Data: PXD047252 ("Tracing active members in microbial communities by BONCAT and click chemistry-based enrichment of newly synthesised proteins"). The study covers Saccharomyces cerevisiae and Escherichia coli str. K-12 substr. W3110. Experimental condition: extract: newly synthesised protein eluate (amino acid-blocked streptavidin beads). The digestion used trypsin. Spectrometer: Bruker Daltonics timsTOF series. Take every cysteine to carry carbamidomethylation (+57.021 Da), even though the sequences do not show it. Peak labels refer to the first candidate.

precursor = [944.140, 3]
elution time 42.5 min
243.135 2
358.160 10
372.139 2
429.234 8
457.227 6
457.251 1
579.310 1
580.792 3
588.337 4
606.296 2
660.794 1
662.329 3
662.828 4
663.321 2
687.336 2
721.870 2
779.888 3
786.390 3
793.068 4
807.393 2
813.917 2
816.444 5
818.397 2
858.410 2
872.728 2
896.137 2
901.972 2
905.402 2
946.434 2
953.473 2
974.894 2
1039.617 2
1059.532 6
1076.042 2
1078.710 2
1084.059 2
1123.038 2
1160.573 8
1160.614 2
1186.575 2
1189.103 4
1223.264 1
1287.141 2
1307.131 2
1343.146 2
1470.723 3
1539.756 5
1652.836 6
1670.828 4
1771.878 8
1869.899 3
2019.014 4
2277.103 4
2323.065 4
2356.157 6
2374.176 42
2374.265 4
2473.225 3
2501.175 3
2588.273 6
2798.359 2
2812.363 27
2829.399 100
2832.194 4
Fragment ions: 588.337 (y5) | 816.444 (y7 +EV) | 1059.532 (y9 +NE) | 1160.573 (y10 +T) | 580.792 (y10++) | 2277.103 (y19) | 2374.176 (y20 +P) | 2473.225 (y21 +V) | 2588.273 (y22 +D) | 243.135 (b2 +IE) | 358.160 (b3 +D) | 457.227 (b4 +V) | 662.329 (b11++) | 1470.723 (b12 +F) | 1670.828 (b14 +SL) | 1771.878 (b15 +T) | 1307.131 (b22++) | 2356.157 (y20-H2O) | 1539.756 (b13-H2O) | 1652.836 (b14-H2O) | 429.234 (a4) | 662.828 (b11++ M+1)
Possible sequences:
  IEDVPQEQRDIFSLTNEEVQELAK [fairly confident, 90%]
Monoisotopic mass: 2829.4032 Da | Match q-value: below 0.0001 | Source protein: Phosphoenolpyruvate synthase (ppsA, P23538) | Taxon: Escherichia coli | Stretches of unproven order: I1-E2, Q6-I11, S13-L14, N16-E17, E18-V19, Q20-L22, A23-K24